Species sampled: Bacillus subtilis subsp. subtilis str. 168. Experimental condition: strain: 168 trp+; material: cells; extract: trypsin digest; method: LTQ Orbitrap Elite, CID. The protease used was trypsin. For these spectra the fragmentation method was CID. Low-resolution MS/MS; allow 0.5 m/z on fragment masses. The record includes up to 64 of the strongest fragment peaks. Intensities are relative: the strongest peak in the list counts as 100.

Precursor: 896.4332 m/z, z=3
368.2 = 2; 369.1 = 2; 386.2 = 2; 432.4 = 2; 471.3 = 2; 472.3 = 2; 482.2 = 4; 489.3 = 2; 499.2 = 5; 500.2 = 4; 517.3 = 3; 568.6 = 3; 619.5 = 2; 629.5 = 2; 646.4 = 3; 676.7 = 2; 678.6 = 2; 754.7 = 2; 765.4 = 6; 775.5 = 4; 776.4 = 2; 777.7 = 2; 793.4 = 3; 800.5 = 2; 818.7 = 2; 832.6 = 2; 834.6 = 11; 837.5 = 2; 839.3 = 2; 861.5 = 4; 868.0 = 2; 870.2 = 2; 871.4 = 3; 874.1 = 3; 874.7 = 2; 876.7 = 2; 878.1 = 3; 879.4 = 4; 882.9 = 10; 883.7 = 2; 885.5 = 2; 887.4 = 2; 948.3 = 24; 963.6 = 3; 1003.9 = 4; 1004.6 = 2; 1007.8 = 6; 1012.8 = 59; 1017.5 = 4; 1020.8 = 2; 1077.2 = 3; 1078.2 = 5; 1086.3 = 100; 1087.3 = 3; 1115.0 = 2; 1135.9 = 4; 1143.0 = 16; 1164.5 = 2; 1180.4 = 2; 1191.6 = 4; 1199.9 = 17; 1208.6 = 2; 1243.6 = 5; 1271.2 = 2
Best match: SNSN(deam)LFEINC(cam)NEEKLESFVTALK
Match confidence: 65%
Could also be: SNSNLFEIN(deam)C(cam)NEEKLESFVTALK (confidence 15%); SN(deam)SNLFEINC(cam)NEEKLESFVTALK (confidence 10%)
Observed mass: 2686.278 Da
Assignments, assuming the first: 386.2: b4-H2O, 517.3: b5, 646.4: b6-H2O, 754.7: y13++, 775.5: b7-H2O, 793.4: b7, 834.6: y14++, 876.7: y8-H2O, 882.9: y15-H2O++ or y15-NH3++, 948.3: y16++, 1007.8: y9, 1012.8: y17++, 1020.8: b9, 1086.3: y18++, 1135.9: y10, 1143.0: y19++, 1199.9: y20++, 1271.2: b22++